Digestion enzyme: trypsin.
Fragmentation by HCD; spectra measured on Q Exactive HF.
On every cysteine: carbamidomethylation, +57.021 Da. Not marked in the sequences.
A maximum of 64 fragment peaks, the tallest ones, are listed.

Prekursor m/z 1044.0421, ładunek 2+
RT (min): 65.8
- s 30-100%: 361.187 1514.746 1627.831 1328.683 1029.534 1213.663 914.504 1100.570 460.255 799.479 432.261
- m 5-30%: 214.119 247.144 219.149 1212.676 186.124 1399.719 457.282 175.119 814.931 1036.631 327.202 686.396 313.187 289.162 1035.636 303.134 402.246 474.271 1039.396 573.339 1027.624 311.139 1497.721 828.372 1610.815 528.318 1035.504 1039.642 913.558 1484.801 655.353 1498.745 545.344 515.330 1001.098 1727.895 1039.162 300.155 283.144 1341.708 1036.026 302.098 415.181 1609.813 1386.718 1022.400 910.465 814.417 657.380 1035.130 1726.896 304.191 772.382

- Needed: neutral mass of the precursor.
  2086.070 Da, from (m/z − 1.00728) × 2.

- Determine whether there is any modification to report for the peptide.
  Yes, it is modified: deamidation on N6 and deamidation on N11.

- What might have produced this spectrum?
  FVNVLN(+0.98)ADLAN(+0.98)DLGNLLNR
Est. probability: 99%
Other contenders: none

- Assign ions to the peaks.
  y1 175.12; y2 289.16; y3 402.25; y4 515.33; y6 686.40; y7 799.48; y8 914.50; y9 1029.53; y10 1100.57; y11 1213.66; y12 1328.68; y13 1399.72; y14 1514.75; y15 1627.83; y15++ 814.42; y16 1726.90; b2 247.14; b3 361.19; b4 460.26; b5 573.34; y14-NH3 1497.72; y15-H2O 1609.81; y15-NH3 1610.82; a2 219.15; a4 432.26; a5 545.34; int. VN-CO 186.12; int. VN 214.12; int. LN(+0.98)A 300.16; int. N(+0.98)AD 302.10; int. VNV 313.19; int. NVL 327.20; int. LN(+0.98)AD 415.18; y16 isotope 1727.90

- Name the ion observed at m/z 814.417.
  m/z 814.417 corresponds to y15++, i.e. the last 15 residues (LNADLANDLGNLLNR), charge 2+.

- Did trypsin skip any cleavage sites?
  There are none.

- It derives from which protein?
  Methionine--tRNA ligase (metG, Q55729), residues 349 to 367.

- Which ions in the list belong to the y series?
  y1, y2, y3, y4, y6, y7, y8, y9, y10, y11, y12, y13, y14, y15 and y16.